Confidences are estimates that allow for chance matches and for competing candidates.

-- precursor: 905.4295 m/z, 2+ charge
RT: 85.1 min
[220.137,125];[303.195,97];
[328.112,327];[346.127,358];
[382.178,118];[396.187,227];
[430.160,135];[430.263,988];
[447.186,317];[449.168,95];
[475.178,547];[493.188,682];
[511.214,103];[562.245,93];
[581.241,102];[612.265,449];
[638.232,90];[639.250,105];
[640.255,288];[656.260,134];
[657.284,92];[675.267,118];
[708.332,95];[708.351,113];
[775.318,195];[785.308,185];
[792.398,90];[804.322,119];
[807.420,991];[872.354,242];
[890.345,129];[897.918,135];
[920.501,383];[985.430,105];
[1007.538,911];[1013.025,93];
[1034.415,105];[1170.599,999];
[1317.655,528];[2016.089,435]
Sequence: EDTFFYSLVYDPSVK
Posterior probability: 99%
Molecular formula: C86H120N16O27; Calculated monoisotopic mass: 1808.8509 Da; Share of listed intensity explained: 75%; Cleavages seen: 8 of 14; Neutral mass: 1808.844 Da; Stretches of unproven order: E1-T3, Y10-D11, P12-K15
Identified fragments: 430.263 = y4 | 708.351 = y6 | 807.420 = y7 | 920.501 = y8 | 1007.538 = y9 | 1170.599 = y10 | 1317.655 = y11 | 346.127 = b3 | 493.188 = b4 | 640.255 = b5 | 890.345 = b7 | 328.112 = b3-H2O | 475.178 = b4-H2O | 785.308 = b6-H2O | 872.354 = b7-H2O | 985.430 = b8-H2O | 612.265 = a5 | 396.187 = int(TFF) | 511.214 = int(DTFF)

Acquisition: The sample was obtained from Bos taurus. Experimental condition: strain: Holstein (donor dams); material: pooled embryos; setting: developed in vivo; time: blastocyst. Protease for the digest: trypsin. Tandem mass spectra were obtained on timsTOF Pro.